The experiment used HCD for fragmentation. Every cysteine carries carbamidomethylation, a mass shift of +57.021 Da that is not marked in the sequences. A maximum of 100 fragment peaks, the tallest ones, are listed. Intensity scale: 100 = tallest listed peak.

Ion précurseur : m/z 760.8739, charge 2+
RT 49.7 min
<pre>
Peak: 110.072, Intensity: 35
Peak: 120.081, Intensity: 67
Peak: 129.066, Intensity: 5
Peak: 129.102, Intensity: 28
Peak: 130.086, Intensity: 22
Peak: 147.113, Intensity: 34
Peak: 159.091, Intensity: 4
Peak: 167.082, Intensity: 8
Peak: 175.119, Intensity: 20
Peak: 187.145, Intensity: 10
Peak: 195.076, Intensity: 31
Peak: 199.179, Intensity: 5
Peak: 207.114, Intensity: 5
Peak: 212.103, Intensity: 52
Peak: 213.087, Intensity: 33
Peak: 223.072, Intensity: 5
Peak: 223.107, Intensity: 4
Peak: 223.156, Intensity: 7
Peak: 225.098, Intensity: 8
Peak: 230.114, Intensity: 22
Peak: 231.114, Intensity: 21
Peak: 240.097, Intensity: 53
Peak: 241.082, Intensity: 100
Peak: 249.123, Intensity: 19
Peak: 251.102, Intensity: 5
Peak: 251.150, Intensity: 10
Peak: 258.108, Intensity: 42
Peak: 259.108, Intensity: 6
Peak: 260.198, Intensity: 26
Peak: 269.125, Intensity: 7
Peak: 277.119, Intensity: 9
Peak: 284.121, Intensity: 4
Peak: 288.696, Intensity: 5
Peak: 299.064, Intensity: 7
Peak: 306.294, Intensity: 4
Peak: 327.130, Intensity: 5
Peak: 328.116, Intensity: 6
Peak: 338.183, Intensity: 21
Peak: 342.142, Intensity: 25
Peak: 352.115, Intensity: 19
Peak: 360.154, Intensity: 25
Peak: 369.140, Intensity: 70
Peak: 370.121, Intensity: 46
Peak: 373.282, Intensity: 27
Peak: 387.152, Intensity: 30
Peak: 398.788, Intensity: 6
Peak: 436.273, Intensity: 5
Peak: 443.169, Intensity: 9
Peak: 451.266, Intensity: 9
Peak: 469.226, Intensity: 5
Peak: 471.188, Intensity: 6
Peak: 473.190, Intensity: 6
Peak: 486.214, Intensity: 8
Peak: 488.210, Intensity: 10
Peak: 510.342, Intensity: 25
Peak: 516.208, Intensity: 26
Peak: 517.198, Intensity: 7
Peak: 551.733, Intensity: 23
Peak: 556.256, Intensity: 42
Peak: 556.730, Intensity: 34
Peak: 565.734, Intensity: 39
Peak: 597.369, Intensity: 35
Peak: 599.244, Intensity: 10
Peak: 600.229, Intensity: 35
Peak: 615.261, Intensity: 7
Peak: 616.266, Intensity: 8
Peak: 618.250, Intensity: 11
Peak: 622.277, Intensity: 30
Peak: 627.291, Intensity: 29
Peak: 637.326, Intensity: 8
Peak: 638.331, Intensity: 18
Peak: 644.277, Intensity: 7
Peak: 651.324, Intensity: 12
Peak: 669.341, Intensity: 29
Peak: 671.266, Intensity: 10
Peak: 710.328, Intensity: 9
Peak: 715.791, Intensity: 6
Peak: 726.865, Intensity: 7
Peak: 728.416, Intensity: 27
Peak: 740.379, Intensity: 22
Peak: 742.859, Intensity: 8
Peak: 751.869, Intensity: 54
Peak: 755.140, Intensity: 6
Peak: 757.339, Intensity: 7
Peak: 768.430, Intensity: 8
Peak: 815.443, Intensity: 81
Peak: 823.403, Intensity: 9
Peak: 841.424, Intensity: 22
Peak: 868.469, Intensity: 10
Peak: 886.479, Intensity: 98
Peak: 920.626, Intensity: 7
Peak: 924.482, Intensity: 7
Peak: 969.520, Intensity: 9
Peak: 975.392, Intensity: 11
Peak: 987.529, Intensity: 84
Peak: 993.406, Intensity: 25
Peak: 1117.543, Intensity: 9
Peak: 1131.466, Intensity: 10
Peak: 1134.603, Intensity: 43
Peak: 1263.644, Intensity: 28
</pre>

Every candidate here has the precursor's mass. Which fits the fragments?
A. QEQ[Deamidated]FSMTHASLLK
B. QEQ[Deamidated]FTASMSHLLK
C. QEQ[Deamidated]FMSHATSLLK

Answer: B

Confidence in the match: very strong, 99%
Ion assignments: 110.072 imm. H | 120.081 imm. F | 129.102 y1-18 | 130.086 y1-17 | 147.113 y1 | 223.156 internal-HL-28 | 225.098 internal-SH | 230.114 a2 | 231.114 internal-FT-18 | 240.097 b2-18 | 241.082 b2-17 | 249.123 internal-FT | 251.150 internal-HL | 258.108 b2 | 260.198 y2 | 277.119 internal-Q[Deamidated]F | 338.183 internal-SHL | 369.140 b3-18 | 370.121 b3-17 | 373.282 y3 | 387.152 b3 | 443.169 internal-SMSH | 451.266 internal-SHLL | 469.226 internal-MSHL | 510.342 y4 | 516.208 b4-18 | 517.198 b4-17 | 565.734 b10-18(2+) | 597.369 y5 | 618.250 b5-17 | 622.277 b11-18(2+) | 728.416 y6 | 751.869 parent-18(2+) | 815.443 y7 | 868.469 y8-18 | 886.479 y8 | 969.520 y9-18 | 987.529 y9 | 993.406 b9-18 | 1134.603 y10 | 1263.644 y11